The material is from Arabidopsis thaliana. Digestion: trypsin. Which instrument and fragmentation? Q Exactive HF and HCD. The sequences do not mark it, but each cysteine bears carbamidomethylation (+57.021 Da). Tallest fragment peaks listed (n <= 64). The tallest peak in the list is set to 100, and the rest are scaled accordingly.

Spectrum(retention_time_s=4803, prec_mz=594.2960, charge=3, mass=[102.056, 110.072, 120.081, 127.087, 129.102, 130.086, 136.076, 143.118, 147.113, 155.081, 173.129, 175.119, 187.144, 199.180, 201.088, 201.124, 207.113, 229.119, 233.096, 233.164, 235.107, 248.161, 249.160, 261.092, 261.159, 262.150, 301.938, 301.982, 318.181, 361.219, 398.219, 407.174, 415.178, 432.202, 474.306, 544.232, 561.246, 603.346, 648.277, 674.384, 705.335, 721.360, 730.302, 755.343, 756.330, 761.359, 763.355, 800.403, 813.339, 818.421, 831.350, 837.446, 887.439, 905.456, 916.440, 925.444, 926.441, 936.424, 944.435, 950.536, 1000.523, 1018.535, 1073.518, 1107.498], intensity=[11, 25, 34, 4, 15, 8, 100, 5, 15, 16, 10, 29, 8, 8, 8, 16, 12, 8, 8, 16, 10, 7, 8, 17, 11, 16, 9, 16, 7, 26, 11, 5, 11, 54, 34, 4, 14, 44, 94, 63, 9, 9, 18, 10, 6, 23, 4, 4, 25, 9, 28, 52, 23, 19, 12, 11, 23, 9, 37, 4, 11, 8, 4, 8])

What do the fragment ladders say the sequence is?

With m/z 594.2960 and charge 3+, the precursor has a neutral mass of 1779.866 Da.

Reading the y ions from the C-terminus, with water plus a proton (19.018) as the start:
y1 175.119: +156.101 = R
y2 262.150: +87.031 = S
y3 361.219: +99.069 = V
y4 474.306: +113.087 = L/I
y5 603.346: +129.040 = E
y6 674.384: +71.038 = A
y7 837.446: +163.062 = Y
y8 950.536: +113.090 = L/I
From the last y ion to the whole peptide (MH+): 830.34 = residues left unassigned

Reading the b ions from the N-terminus, with a proton (1.007) as the start:
b 544.232: +543.225 = residues left unassigned
b 730.302: +186.070 = possibly W, or A + D, or E + G (order not shown)
b 831.350: +101.048 = T
b 944.435: +113.085 = L/I
b 1107.498: +163.063 = Y

So far the sequence reads <gap 543.225><gap 186.070>TLYAELVSR, with masses in place of the unread parts. Mass does not tell L from I, so L stands for either.

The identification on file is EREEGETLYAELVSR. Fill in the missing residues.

Gap 543.225 -> EREE (543.229)
Gap 186.070 -> GE (186.064)
Whole peptide: calculated 1779.864 Da, measured 1779.866.

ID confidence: very high
Interpreted peaks: y1+ = 175.119, y2+ = 262.150, y3+ = 361.219, y4+ = 474.306, y5+ = 603.346, y6+ = 674.384, y7+ = 837.446, y8+ = 950.536, b4+ = 544.232, b6+ = 730.302, b7+ = 831.350, b8+ = 944.435, b9+ = 1107.498, b7-H2O+ = 813.339, b7-H2O++ = 407.174, a1+ = 102.056, a8+ = 916.440, internal AE = 201.088, internal YA-CO = 207.113, internal YA = 235.107, immonium Y = 136.076